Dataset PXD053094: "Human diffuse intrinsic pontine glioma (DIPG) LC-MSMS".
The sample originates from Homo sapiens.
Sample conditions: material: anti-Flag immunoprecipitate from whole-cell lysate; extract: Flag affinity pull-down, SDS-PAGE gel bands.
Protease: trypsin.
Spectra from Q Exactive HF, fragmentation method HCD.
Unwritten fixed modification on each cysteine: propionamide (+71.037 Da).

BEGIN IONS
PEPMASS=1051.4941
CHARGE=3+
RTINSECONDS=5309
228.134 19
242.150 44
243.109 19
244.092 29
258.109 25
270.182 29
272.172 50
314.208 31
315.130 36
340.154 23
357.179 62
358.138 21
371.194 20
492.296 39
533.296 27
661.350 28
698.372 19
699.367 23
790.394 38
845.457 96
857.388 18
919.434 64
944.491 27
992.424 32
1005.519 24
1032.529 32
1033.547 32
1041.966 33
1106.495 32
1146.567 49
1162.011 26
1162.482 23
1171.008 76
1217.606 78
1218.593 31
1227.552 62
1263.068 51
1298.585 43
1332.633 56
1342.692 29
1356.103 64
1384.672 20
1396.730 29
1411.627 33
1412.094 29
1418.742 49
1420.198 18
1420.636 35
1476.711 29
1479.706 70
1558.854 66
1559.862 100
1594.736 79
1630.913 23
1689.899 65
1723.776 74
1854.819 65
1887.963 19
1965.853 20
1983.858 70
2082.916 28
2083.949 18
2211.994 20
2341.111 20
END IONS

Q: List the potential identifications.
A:
1. SLLQDAAIEEVEMEDFDANIEEQKEEK (99%)

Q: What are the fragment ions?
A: 228.13 int. NI, 242.15 int. LQ, 244.09 int. QD, 258.11 int. EQ, 314.21 b3, 315.13 int. QDA, 357.18 int. LQD, 371.19 int. DAAI, 533.30 y4, 661.35 y5, 699.37 b7, 790.39 y6, 919.43 y7, 992.42 y16^2, 1032.53 y8, 1041.97 y17^2, 1106.50 y18^2, 1146.57 y9, 1162.01 y19-H2O^2, 1162.48 y19-NH3^2, 1171.01 y19^2, 1217.61 y10, 1227.55 y20^2, 1263.07 y21^2, 1298.59 y22^2, 1332.63 y11, 1356.10 y23^2, 1411.63 y24-NH3^2, 1479.71 y12, 1594.74 y13, 1723.78 y14, 1854.82 y15, 1965.85 y16-H2O, 1983.86 y16, 2082.92 y17, 2211.99 y18